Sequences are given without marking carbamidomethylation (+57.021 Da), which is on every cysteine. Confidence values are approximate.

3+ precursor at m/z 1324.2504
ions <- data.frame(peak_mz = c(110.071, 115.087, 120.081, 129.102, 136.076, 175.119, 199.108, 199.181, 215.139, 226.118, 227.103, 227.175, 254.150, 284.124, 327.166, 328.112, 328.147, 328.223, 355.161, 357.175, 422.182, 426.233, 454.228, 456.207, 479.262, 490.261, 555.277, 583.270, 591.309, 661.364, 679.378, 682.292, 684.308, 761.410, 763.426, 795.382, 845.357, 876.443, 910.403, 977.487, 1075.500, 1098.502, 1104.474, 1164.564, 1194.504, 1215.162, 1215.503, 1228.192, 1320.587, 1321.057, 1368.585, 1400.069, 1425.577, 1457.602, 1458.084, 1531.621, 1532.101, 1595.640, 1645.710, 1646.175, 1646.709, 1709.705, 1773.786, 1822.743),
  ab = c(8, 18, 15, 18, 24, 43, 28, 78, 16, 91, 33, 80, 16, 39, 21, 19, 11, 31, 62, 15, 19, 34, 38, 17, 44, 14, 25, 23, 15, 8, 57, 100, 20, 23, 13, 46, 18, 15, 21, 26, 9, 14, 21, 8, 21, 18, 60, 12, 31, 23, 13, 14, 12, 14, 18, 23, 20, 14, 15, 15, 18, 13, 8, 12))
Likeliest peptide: LITPEGAVEFDCPDDVYILDQAEEM(ox)GHDLPYSCR (confidence 90%)
Modified residues: oxidation on M25 | Formula: C171H256N42O61S3 | Intensity explained: 43% | Bonds covered: 9 of 33 | Measured neutral mass: 3969.729 Da
Peak labels:
682.292,y5
227.175,b2
199.181,a2
355.161,PEGA internal
795.382,y6
175.119,y1
284.124,y4-H2O++
454.228,PEGAV internal
328.223,b3
136.076,immonium Y
583.270,PEGAVE internal
910.403,y7
422.182,y3
328.112,PDD internal
120.081,immonium F
357.175,LDQ internal
1595.640,y26++
1457.602,y24++
763.426,b8-H2O
328.147,TPE internal
110.071,immonium H

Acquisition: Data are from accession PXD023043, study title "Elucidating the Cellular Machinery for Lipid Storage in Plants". The sample comes from Nicotiana benthamiana. The proteins were cleaved with trypsin. Instrument = Q Exactive.